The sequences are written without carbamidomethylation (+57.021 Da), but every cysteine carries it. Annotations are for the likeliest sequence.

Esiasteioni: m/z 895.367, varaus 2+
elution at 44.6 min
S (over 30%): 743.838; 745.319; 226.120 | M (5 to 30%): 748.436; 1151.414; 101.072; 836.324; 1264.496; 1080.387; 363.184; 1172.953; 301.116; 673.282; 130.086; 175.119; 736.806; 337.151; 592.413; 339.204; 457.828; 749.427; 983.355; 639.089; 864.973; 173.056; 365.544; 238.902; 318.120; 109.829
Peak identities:
m/z 745.319: y14(2+)
m/z 1151.414: y11
m/z 101.072: Q immonium
m/z 836.324: y8
m/z 1264.496: y12
m/z 1080.387: y10
m/z 363.184: y3
m/z 301.116: b3
m/z 175.119: y1
m/z 736.806: y14-NH3(2+)
m/z 339.204: int PQL
m/z 173.056: b2
Possible identities:
1. GDQPQLADEGADDDMGR: 99%
Mods: none | Formula: C69H108N22O32S | Share of listed intensity explained: 42% | Source protein: AIG1-type G domain-containing protein (AXG93_3296s1110, A0A176WM66) | Protein positions: 1265-1281 | Protein's organism: Marchantia polymorpha | Measured neutral mass: 1788.719 Da | Stretches of unproven order: G1-D2, P4-Q5, D8-E9, G10-D14, M15-G16

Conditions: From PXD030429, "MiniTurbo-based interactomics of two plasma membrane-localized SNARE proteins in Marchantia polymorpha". Biological source: Marchantia polymorpha. The digest was prepared with trypsin. Precursors were fragmented using HCD; instrument: Q Exactive.